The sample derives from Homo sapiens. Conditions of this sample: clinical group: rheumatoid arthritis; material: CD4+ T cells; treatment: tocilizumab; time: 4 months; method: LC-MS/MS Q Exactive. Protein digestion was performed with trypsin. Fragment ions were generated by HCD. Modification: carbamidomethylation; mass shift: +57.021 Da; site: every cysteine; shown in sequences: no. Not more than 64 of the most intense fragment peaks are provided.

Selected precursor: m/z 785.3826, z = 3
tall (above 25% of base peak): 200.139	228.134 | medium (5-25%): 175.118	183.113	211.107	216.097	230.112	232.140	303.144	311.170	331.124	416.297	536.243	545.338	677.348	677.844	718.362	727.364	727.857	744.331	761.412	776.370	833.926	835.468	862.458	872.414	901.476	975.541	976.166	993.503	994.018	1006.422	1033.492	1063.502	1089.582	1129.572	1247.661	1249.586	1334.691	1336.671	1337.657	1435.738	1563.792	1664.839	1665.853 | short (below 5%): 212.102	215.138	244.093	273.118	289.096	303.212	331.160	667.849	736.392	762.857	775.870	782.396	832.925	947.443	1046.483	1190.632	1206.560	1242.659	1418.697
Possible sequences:
1) NISQDMTQTSGTNLTSEELRK selected as M+1, probability 90%
Modified residues: none
Calculated mass: 2352.1227 Da
Bond coverage: 14 of 20
Protein match: Ataxin-3 (ATXN3, P54252)
Residues: 263-283
Observed mass: 2353.126 Da (M+1 peak)
Residues whose order the peaks leave open: N1-I2, S3-M6, S16-E17, R20-K21
Marked peaks: y(2) = 303.212; y(3) = 416.297; y(4) = 545.338; y(6) = 761.412; y(7) = 862.458; y(8) = 975.541; y(9) = 1089.582; y(10) = 1190.632; y(11) = 1247.661; y(12) = 1334.691; y(12)++ = 667.849; y(13) = 1435.738; y(13)++ = 718.362; y(14) = 1563.792; y(14)++ = 782.396; y(15) = 1664.839; y(15)++ = 832.925; y(19)++ = 1063.502; b(2) = 228.134; y(13)-NH3 = 1418.697; y(17)-NH3++ = 947.443; b(2)-NH3 = 211.107; a(2) = 200.139; TQ-H2O internal = 212.102; LT internal = 215.138; SQ internal = 216.097; TQ internal = 230.112; QD internal = 244.093; GTN internal = 273.118; SQD internal = 331.124; TQT internal = 331.160; y(15) isotope = 1665.853